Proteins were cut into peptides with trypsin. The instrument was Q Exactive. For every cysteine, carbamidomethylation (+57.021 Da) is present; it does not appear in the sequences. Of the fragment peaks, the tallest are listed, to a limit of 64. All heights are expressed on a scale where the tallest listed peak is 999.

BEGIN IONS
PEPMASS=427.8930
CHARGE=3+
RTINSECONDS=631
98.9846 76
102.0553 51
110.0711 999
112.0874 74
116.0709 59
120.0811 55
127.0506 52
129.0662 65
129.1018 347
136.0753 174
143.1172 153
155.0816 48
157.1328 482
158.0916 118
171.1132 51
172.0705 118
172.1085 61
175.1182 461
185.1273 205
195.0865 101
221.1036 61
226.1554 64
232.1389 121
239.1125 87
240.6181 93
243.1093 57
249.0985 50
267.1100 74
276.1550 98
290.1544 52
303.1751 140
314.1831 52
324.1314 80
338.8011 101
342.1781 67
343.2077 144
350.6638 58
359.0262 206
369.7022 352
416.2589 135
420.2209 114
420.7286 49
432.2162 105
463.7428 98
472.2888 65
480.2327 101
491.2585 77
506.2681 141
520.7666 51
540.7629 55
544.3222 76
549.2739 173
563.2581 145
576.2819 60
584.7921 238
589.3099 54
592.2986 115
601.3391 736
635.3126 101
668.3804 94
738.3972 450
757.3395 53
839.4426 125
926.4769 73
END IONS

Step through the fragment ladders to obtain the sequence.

The neutral mass is 1280.657 Da for the 3+ precursor at m/z 427.8930.

We read the y series from the C-terminus, starting from water plus a proton (19.018):
y1 175.1182: +156.1004 = R
y2 232.1389: +57.0207 = G
y3 303.1751: +71.0362 = A
y4 416.2589: +113.0838 = L/I
y5 544.3222: +128.0633 = Q
y6 601.3391: +57.0169 = G
y7 738.3972: +137.0581 = H
y8 839.4426: +101.0454 = T
y9 926.4769: +87.0343 = S
What remains between the final y ion and the whole peptide (MH+)? 355.19 = an unread stretch

So far the sequence reads [gap 355.19]STHGQLAGR, with masses in place of the unread parts. Read L as L or I.

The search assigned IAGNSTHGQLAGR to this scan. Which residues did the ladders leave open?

355.19 Da is IAGN, whose residues add up to 355.186.
Whole peptide: calculated 1280.659 Da, measured 1280.657.

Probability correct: 99%
Fragment assignments: 175.12 is y1; 232.14 is y2; 303.18 is y3; 416.26 is y4; 544.32 is y5; 601.34 is y6; 738.40 is y7; 369.70 is y7^2+; 839.44 is y8; 420.22 is y8^2+; 926.48 is y9; 463.74 is y9^2+; 520.77 is y10^2+; 549.27 is y11^2+; 584.79 is y12^2+; 185.13 is b2; 158.09 is y1-NH3; 540.76 is y11-NH3^2+; 576.28 is y12-NH3^2+; 157.13 is a2; 129.07 is int. AG; 172.07 is int. GN; 195.09 is int. HG; 221.10 is int. TH-H2O; 239.11 is int. TH; 243.11 is int. AGN; 110.07 is imm(H); 112.09 is imm(R-NH3)
Probable co-eluting peptide: HEGPPKEYPAR/3 at m/z 427.55, with 267.11 is b2; 324.13 is b3; 343.21 is y3; 506.27 is y4; 635.31 is y5